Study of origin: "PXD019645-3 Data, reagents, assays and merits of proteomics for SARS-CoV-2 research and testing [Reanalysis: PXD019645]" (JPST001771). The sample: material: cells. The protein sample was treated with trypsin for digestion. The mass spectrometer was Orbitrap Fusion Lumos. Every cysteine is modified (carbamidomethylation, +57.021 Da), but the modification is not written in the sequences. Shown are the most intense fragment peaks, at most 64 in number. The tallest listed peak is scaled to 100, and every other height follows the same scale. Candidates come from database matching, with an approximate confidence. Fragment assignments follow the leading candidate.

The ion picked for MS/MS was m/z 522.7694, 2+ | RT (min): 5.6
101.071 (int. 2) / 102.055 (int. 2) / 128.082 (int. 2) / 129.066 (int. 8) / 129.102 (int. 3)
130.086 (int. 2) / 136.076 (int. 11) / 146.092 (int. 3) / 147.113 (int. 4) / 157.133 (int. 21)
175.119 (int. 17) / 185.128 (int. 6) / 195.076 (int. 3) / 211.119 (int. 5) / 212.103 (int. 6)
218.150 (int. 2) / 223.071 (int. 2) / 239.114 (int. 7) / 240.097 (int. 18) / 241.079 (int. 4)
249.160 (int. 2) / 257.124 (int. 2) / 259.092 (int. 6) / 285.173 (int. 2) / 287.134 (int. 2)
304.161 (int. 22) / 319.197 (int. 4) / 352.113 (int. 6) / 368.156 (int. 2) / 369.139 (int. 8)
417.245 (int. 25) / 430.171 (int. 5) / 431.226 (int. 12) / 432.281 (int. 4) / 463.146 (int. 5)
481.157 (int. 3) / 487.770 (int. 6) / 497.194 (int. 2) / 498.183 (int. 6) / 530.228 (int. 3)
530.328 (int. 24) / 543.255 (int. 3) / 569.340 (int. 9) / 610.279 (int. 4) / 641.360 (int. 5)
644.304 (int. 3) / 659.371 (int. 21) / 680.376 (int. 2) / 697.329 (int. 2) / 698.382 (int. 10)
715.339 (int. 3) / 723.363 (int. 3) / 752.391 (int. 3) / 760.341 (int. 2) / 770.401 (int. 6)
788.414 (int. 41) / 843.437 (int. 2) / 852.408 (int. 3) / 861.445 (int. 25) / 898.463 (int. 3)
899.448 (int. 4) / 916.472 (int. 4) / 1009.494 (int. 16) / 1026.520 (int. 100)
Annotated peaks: 175.12 = y1, 304.16 = y2, 417.25 = y3, 530.33 = y4, 659.37 = y5, 788.41 = y6, 916.47 = y7, 257.12 = b2, 287.13 = y2-NH3, 641.36 = y5-H2O, 770.40 = y6-H2O, 898.46 = y7-H2O, 899.45 = y7-NH3, 239.11 = b2-H2O, 240.10 = b2-NH3, 368.16 = b3-H2O, 369.14 = b3-NH3, 497.19 = b4-H2O, 498.18 = b4-NH3, 610.28 = b5-H2O, 723.36 = b6-H2O, 852.41 = b7-H2O, 101.07 = a1, 241.08 = int. EE-H2O, 259.09 = int. EE, 102.06 = imm. E
Candidates, best first:
1. QQEELIER [0.50]
2. QQEELLER [0.50]
Leucine and isoleucine cannot be told apart here.
Neutral mass: 1043.524 Da